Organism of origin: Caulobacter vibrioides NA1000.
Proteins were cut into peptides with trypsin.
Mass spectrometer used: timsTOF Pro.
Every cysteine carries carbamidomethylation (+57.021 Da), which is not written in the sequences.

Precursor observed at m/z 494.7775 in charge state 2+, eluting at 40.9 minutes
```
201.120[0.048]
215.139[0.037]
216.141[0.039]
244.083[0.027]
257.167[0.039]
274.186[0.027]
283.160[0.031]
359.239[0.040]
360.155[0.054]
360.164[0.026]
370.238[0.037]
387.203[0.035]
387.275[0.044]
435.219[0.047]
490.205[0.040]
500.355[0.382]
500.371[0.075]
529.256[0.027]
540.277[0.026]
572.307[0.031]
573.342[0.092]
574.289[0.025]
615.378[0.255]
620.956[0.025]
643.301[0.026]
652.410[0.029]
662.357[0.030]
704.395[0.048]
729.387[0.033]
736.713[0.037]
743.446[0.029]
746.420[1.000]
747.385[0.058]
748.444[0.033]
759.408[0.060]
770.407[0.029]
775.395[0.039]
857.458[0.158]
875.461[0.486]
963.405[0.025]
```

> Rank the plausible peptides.
IEMDLLVR (prob. 0.99)

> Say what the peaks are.
  274.186 y2
  387.275 y3
  500.355 y4
  615.378 y5
  746.420 y6
  875.461 y7
  729.387 y6-NH3
  857.458 y7-H2O
  215.139 a2
  360.155 internal MDL

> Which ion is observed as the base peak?
m/z 746.420 is identified as y6, representing the last 6 residues (MDLLVR), charge 1+.

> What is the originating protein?
Type I secretion outer membrane protein RsaFa (rsaFa, A0A0H3C731), residues 136 to 143.